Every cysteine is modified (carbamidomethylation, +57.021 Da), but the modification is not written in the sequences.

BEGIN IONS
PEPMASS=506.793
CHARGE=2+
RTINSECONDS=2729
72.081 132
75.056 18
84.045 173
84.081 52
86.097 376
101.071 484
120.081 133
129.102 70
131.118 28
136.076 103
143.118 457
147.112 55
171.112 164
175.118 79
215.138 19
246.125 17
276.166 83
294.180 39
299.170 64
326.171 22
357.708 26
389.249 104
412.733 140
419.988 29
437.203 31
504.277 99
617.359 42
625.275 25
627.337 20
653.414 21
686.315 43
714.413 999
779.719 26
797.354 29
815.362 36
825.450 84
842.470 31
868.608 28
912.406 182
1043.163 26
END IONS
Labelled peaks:
* 84.045 = immonium Q-NH3
* 86.097 = immonium L/I
* 101.071 = immonium Q
* 143.118 = a2
* 171.112 = b2
* 175.118 = y1
* 215.138 = internal IT
* 276.166 = y2
* 299.170 = b3
* 326.171 = internal PLD
* 357.708 = y6++
* 389.249 = y3
* 412.733 = y7-H2O++
* 504.277 = y4
* 617.359 = y5
* 714.413 = y6
* 825.450 = y7-NH3
* 842.470 = y7
Proposed sequence: GIQPLDITR, probability 0.99
Mods: none; Calculated monoisotopic mass: 1011.5713 Da; Matched intensity: 75%; Bonds covered: 7 of 8; Measured neutral mass: 1011.571 Da; Residues the ladder does not order: G1-I2

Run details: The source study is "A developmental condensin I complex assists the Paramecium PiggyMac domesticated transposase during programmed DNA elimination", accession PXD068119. organism=Paramecium tetraurelia. The protease used was trypsin. Acquired on timsTOF Pro 2.